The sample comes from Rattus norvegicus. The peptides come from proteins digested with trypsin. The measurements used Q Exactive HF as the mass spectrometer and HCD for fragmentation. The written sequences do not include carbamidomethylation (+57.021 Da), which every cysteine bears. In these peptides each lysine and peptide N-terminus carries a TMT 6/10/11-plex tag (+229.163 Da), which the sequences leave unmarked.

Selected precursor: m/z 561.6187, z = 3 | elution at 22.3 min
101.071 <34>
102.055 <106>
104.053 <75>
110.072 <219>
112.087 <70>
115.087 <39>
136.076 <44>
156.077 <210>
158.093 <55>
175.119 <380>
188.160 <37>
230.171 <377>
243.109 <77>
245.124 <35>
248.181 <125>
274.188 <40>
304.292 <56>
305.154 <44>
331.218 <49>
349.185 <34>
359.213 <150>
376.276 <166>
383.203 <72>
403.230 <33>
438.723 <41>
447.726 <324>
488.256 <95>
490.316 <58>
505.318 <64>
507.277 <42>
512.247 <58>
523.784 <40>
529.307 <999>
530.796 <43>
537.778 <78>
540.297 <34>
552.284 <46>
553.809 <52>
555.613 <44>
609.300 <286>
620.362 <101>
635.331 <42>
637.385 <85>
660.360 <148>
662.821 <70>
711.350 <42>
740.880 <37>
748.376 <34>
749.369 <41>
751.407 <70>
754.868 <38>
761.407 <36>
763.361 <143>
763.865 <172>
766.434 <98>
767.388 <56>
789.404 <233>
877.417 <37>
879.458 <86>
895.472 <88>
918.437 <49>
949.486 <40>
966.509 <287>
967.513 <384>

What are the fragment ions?
y1 +R 175.119
y3 +SS 349.185
y4 +Y 512.247
y5 +P 609.300
y5++ 305.154
y6++ +R 383.203
y7++ +E 447.726
y11++ 662.821
b1 +E 359.213
b4 +LGM 660.360
b5 +E 789.404
b6 +E 918.437
b7++ +R 537.778
b10++ +PYS 711.350
b11++ +S 754.868
y1-NH3 158.093
y2-NH3 245.124
y6-NH3 748.376
y7-NH3 877.417
y7-H2O++ 438.723
a1 331.218
a5 761.407
precursor-H2O+++ 555.613
imm E 102.055
imm M 104.053
imm R-NH3 112.087
imm Y 136.076
whole tag 230.171

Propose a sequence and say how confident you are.
1) ELGMEERPYSSR - 99%

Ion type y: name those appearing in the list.
y1, y3, y4, y5, y6, y7 and y11.

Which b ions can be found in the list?
b1, b4, b5, b6, b7, b10 and b11.